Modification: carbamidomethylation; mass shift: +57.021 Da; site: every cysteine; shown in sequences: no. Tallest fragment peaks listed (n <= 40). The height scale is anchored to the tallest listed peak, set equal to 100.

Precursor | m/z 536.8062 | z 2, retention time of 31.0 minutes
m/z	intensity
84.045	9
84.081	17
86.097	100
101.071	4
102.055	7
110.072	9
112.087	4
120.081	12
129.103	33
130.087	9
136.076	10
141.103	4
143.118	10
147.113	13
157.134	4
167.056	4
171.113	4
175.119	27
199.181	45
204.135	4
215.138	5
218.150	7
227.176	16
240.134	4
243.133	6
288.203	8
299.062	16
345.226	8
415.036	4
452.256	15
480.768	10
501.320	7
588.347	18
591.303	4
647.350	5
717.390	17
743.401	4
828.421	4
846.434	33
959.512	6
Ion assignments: y1 175.119, y3 345.226, y5 501.320, y6 588.347, y7 717.390, y8 846.434, y9 959.512, b2 227.176, y8-H2O 828.421, a2 199.181, VA-CO internal 143.118, VA internal 171.113, LE-CO internal 215.138, LE internal 243.133, imm. E-H2O 84.045, imm. L/I 86.097, imm. E 102.055, imm. R-NH3 112.087
Top candidate: ILEESGVAVR
Confidence: 0.85
Alternative assignments: LLEESGVAVR (confidence 0.15)
Modifications: none
Molecular formula: C46H81N13O16
Monoisotopic mass: 1071.5924 Da
Precursor mass error: +5.1 ppm
Explained intensity: 62%
Cleavages seen: 7 of 9
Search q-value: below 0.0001
From protein: Arginine--tRNA ligase (argS, A0ABY6ID67)
Residues whose order the peaks leave open: G6-V7, A8-V9

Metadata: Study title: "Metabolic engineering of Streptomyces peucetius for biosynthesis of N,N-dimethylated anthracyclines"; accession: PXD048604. Sample origin: Streptomyces peucetius subsp. caesius. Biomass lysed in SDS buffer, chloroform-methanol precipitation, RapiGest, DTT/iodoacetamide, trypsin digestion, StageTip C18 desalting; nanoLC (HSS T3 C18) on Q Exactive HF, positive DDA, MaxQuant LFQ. Digestion was done with trypsin. Mass spectrometer Q Exactive HF, fragmentation HCD.